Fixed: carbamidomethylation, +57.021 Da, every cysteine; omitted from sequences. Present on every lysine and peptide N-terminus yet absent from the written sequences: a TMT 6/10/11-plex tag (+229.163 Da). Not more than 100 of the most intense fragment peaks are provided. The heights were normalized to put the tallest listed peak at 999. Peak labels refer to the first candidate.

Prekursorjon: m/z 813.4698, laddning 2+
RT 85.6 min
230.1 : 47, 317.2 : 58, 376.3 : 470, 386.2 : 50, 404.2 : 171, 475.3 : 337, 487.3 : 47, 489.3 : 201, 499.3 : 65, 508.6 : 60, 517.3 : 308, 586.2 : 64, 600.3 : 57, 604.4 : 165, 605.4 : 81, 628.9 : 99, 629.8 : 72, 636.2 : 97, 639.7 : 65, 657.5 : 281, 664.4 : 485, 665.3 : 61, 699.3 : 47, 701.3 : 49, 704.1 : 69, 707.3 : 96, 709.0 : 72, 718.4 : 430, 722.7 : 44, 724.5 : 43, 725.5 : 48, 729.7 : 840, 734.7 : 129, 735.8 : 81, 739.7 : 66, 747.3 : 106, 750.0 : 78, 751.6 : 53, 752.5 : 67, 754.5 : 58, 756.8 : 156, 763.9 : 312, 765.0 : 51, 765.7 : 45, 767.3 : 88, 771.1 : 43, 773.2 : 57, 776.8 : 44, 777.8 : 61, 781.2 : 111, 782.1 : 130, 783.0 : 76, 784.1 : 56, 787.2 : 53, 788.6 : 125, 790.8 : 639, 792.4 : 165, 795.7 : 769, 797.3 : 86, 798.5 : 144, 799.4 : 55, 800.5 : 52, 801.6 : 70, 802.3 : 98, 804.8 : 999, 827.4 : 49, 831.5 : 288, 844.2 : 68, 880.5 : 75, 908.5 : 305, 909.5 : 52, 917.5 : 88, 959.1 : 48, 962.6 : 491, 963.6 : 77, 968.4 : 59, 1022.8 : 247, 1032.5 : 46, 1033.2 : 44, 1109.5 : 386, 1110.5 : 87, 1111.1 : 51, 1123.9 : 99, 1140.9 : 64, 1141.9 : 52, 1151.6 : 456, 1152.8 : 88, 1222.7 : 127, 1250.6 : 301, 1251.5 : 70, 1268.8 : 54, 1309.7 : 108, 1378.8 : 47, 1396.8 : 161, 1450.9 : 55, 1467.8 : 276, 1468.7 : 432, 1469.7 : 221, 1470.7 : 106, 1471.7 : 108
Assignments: 317.2: b1 | 376.3: y1 or a2 | 386.2: b2-H2O | 404.2: b2 | 475.3: y2 | 489.3: a3 | 499.3: b3-H2O | 517.3: b3 | 604.4: y3 | 605.4: y3 isotope | 664.4: b4 | 665.3: b4 isotope | 701.3: y4-NH3 | 718.4: y4 | 804.8: parent-H2O 2+ | 831.5: y5 | 908.5: b6 | 909.5: b6 isotope | 962.6: y6 | 963.6: y6 isotope | 1109.5: y7 | 1110.5: y7 isotope | 1151.6: b8 | 1222.7: y8 | 1250.6: b9 | 1251.5: b9 isotope | 1309.7: y9
Best hit: SSLFMLNEVK (almost certain, 99%)
Modifications: only the fixed ones; Chemical formula: C68[13C]8H126N14[15N]2O20S; Matched intensity: 43%; Source protein: Kininogen-1 (KNG1, P01042); Position in protein: 174-183; Measured neutral mass: 1624.925 Da; Peptide ends: one end was not made by the enzyme

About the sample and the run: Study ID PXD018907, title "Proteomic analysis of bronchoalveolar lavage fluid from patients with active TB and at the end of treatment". The biological source of the sample is Homo sapiens. Protease: trypsin. These are CID spectra acquired on Orbitrap Fusion Lumos. Fragments were measured at unit resolution, so match them within 0.5 m/z.